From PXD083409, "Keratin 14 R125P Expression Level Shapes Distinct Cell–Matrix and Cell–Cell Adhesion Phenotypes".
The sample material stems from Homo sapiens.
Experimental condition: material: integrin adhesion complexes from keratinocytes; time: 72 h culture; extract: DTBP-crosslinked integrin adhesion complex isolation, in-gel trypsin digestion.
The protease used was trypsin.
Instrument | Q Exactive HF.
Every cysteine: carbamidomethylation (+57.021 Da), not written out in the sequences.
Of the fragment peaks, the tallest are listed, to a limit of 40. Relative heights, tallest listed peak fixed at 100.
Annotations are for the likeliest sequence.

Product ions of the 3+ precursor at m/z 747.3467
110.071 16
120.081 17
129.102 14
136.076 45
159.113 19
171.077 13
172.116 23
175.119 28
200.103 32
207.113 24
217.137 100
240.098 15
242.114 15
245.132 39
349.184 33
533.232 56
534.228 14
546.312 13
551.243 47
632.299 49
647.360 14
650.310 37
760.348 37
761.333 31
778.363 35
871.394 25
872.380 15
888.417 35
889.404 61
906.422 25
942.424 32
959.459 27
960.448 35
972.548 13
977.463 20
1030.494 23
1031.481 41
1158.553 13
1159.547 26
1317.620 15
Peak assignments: y1 175.119, y3 349.184, y5 533.232, y6 632.299, y8 888.417, y9 959.459, y10 1030.494, y11 1158.553, b2 245.132, y8-17 871.394, y9-17 942.424, y15-18(2+) 778.363, a2 217.137, internal AQ 200.103, imm(Y) 136.076
Assignment: MLSTAYEQSAQAAQQVSD[Dehydrated]SSR (long shot, 15%) / MLSTAYEQSAQAAQQVS[Dehydrated]DSSR (long shot, 10%)
Precursor neutral mass: 2239.018 Da